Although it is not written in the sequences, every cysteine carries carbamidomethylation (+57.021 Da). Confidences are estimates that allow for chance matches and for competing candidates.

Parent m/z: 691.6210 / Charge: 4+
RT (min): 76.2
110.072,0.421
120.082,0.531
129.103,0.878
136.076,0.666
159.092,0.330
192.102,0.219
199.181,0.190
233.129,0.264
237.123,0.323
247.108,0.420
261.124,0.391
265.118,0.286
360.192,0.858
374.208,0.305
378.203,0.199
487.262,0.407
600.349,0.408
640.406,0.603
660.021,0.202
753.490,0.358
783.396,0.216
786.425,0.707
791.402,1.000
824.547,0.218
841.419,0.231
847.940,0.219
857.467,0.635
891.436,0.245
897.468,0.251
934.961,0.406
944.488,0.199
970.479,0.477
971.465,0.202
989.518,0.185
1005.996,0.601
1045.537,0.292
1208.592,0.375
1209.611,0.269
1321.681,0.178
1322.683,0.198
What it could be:
#1 KIGVELIAASTDSHFSHLAWINTPR (0.99)
Mods: none | Elemental formula: C125H195N35O36 | Monoisotopic mass: 2762.4504 Da | Matched intensity: 45% | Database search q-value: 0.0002 | Order taken from the database: K1-L6, T11-D12, S13-H17, N22-R25
Interpreted peaks:
110.072,0.421 (imm H)
120.082,0.531 (imm F)
129.103,0.878 (?)
136.076,0.666 (?)
159.092,0.330 (imm W)
192.102,0.219 (?)
199.181,0.190 (?)
233.129,0.264 (?)
237.123,0.323 (?)
247.108,0.420 (?)
261.124,0.391 (?)
265.118,0.286 (?)
360.192,0.858 (?)
374.208,0.305 (?)
378.203,0.199 (?)
487.262,0.407 (y4)
600.349,0.408 (y5)
640.406,0.603 (b6)
660.021,0.202 (b19^3)
753.490,0.358 (b7)
783.396,0.216 (y13^2)
786.425,0.707 (y6)
791.402,1.000 (?)
824.547,0.218 (?)
841.419,0.231 (?)
847.940,0.219 (?)
857.467,0.635 (y7)
891.436,0.245 (y15^2)
897.468,0.251 (b17^2)
934.961,0.406 (y16^2)
944.488,0.199 (?)
970.479,0.477 (y17^2)
971.465,0.202 (?)
989.518,0.185 (b19^2)
1005.996,0.601 (y18^2)
1045.537,0.292 (?)
1208.592,0.375 (?)
1209.611,0.269 (?)
1321.681,0.178 (?)
1322.683,0.198 (?)

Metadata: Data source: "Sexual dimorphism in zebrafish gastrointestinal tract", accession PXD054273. Species sampled: Danio rerio. Sample details: material: gastrointestinal tract. The enzyme used for digestion was trypsin. The instrument was Q Exactive HF, and the fragmentation method was HCD.